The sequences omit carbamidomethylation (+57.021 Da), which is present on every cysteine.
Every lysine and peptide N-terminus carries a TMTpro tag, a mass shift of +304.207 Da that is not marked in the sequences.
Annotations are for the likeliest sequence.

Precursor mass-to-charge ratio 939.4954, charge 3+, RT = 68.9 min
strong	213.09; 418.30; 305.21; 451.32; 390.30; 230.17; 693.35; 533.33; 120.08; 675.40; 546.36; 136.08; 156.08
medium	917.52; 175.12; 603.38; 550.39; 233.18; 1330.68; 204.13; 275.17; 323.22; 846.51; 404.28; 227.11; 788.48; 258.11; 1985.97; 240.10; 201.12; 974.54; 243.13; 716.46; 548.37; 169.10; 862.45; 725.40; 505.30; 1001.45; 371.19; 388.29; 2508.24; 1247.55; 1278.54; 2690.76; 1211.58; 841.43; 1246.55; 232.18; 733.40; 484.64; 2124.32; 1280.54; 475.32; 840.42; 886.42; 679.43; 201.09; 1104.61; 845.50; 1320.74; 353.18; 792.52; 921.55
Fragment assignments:
418.30	b1
305.21	tag ion
451.32	y1
390.30	a1
675.40	b3
546.36	b2
136.08	immonium Y
917.52	b5
550.39	y2
788.48	b4
974.54	b6
862.45	y11-H2O++
725.40	y9++
371.19	QEL internal
679.43	y3
1320.74	y8
353.18	QEL-H2O internal
792.52	y4
921.55	y5
Sequences that fit:
  LQELEGTYEENERELEVK, probability 0.99
PTMs: only the fixed ones; Calculated monoisotopic mass: 2815.4737 Da; Error: -3.3 ppm; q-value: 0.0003; Protein: Laminin subunit beta-2 (Lamb2, P15800); Protein's organism: Rattus norvegicus; Measured neutral mass: 2815.464 Da; Order not shown by the fragments: T7-E9, N11-R13

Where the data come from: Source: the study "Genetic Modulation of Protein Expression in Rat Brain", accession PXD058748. In terms of species, the sample is from Rattus norvegicus. Sample conditions: material: whole brain. enzyme=trypsin. MS instrument: Orbitrap Fusion | fragmentation: HCD.